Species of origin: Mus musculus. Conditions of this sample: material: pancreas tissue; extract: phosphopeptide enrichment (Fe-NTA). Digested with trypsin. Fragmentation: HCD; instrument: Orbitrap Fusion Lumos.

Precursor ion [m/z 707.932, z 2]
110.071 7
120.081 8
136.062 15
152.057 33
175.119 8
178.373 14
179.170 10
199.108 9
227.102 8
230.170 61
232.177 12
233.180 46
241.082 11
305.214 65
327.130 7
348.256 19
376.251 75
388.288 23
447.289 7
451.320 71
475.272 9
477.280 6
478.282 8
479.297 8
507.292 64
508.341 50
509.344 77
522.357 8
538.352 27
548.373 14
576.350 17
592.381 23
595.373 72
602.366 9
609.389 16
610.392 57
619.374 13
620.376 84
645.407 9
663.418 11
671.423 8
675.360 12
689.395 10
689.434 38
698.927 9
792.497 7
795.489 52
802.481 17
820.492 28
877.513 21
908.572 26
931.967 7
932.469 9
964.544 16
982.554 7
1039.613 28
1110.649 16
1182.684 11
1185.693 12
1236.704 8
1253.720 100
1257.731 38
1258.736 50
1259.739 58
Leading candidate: [TMTpro]-AMLSLGSK[TMTpro] - 0.99
Modifications: a TMTpro tag on the N-terminus and a TMTpro tag on K8
Formula: C50[13C]14H113N11[15N]4O17S
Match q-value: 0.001
Precursor neutral mass: 1413.849 Da
Assignments: whole tag at 305.214 | a1 at 348.256 | b1 at 376.251 | y1 at 451.320 | a2 at 479.297 | b2 at 507.292 | y2 at 538.352 | a3 at 592.381 | y3 at 595.373 | b3-H2O at 602.366 | b3 at 620.376 | b4-H2O at 689.395 | precursor-H2O^2 at 698.927 | a5 at 792.497 | y5 at 795.489 | b5-H2O at 802.481 | b5 at 820.492 | b6 at 877.513 | y6 at 908.572 | b7 at 964.544 | y7 at 1039.613